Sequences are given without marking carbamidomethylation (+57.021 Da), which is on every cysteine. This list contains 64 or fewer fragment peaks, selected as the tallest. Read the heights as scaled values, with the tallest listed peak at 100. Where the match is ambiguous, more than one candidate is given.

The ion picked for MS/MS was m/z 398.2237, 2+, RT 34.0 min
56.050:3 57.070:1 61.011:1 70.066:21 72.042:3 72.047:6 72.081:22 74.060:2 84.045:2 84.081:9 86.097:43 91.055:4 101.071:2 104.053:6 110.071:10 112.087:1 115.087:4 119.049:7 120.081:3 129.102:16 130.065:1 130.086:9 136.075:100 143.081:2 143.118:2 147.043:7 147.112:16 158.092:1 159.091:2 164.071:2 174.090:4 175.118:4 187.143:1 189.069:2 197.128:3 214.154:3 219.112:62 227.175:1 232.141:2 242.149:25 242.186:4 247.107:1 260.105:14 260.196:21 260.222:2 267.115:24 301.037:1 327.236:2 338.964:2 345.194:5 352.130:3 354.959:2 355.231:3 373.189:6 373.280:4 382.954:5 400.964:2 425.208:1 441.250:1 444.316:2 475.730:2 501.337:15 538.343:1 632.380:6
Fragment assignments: 84.081 is Imm-K-NH3, 86.097 is Imm-L/I, 104.053 is Imm-M, 129.102 is y1-H2O, 130.086 is y1-NH3, 136.075 is Imm-Y, 147.112 is y1, 189.069 is int MG, 227.175 is int IL, 242.149 is int GAI, 242.186 is y2-H2O, 260.105 is int MGA, 260.196 is y2, 267.115 is a2, 352.130 is b3, 355.231 is int GAIL, 373.189 is int MGAI, 373.280 is y3, 444.316 is y4, 501.337 is y5, 632.380 is y6
Candidates: {"YMGAILK": "almost certain, 99%"}
Formula: C37H62N8O9S; Calculated monoisotopic mass: 794.4360 Da; Mass error: -4.0 ppm; Share of listed intensity explained: 60%; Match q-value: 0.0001; Protein: Elongation factor 4 (lepA, A0A0K2GGF0); Location: 415-421; Observed mass: 794.433 Da

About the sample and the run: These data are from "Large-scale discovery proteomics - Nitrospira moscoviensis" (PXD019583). Sample source (organism): Nitrospira moscoviensis. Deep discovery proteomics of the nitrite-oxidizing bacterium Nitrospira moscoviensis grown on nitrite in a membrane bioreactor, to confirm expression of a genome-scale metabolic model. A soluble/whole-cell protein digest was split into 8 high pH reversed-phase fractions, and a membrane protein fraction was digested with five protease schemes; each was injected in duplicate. Sample details: run type: fraction series; strain: M-1; genome: NZ_CP011801.1; material: cells; medium: NOB mineral salts medium with nitrite; setting: membrane bioreactor, steady state; extract: soluble protein fraction, high pH reversed-phase fractionated; fraction: high pH fraction 4. The peptides result from digestion with trypsin. The instrument used was Q Exactive.